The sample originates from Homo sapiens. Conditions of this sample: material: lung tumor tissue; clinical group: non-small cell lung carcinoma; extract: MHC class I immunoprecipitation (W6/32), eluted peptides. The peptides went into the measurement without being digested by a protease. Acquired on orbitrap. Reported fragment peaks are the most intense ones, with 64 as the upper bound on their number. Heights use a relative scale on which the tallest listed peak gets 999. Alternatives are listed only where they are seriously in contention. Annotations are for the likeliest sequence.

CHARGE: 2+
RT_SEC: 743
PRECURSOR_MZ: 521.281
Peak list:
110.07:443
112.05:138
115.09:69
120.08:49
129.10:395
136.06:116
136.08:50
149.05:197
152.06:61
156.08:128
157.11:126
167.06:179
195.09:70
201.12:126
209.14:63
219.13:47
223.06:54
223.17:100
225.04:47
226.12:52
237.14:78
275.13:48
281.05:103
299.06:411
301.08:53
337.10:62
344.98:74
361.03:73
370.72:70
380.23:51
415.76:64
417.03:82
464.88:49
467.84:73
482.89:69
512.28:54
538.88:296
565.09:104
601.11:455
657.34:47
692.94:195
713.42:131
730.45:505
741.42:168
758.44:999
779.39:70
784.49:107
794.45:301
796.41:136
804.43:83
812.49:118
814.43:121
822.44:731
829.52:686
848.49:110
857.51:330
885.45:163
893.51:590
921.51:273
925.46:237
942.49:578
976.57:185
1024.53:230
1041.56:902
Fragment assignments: y8 = 885.45 | b7 = 796.41 | b2-17 = 237.14 | b7-17 = 779.39 | precursor-18^2 = 512.28 | precursor = 1041.56
Match: RPQGNSRQV
P(correct): 90%
PTMs: none
Formula: C41H72N18O14
Monoisotopic mass: 1040.5475 Da
Share of listed intensity explained: 11%
Bonds covered: 2 of 8
Precursor neutral mass: 1040.547 Da